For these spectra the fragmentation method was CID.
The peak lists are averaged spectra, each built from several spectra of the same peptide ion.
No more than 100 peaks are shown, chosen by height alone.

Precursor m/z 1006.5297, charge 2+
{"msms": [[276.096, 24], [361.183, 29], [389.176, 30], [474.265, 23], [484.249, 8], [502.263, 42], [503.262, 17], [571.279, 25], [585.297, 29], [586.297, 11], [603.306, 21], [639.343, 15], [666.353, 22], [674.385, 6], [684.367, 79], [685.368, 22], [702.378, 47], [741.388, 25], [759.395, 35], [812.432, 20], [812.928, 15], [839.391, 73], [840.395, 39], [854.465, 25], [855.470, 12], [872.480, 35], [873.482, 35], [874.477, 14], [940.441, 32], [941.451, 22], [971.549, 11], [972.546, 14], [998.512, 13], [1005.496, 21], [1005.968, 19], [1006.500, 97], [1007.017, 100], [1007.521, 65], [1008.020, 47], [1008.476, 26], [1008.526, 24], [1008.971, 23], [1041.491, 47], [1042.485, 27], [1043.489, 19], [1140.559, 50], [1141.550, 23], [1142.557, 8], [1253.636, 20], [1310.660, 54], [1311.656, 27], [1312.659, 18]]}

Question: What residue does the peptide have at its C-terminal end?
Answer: Arginine (R)

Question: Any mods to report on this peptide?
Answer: No, nothing to report.

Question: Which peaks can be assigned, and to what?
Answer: b3 at 276.096; y3 at 361.183; b4 at 389.176; a5 at 474.265; b5-H2O at 484.249; b5 at 502.263; b5 iso1 at 503.262; b6-H2O at 585.297; b6-H2O iso1 at 586.297; b6 at 603.306; a7 at 674.385; b7-H2O at 684.367; b7-H2O iso1 at 685.368; b7 at 702.378; b8-H2O at 741.388; b8 at 759.395; y15++ at 812.432; y15++ iso1 at 812.928; y7 at 839.391; y7 iso1 at 840.395; b9-H2O at 854.465; b9-H2O iso1 at 855.470; b9 at 872.480; b9 iso1 at 873.482; b9 iso2 at 874.477; y8 at 940.441; y8 iso1 at 941.451; b10 at 971.549; y9 at 1041.491; y9 iso1 at 1042.485; y9 iso2 at 1043.489; y10 at 1140.559; y10 iso1 at 1141.550; y10 iso2 at 1142.557; y11 at 1253.636; y12 at 1310.660; y12 iso1 at 1311.656; y12 iso2 at 1312.659

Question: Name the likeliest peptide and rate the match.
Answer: SMGILTVGIVTTPFSFEGR
Assignment confidence: near certain

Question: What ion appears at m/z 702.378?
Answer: That peak, m/z 702.378, is b7: the first 7 residues (SMGILTV), charge 1+.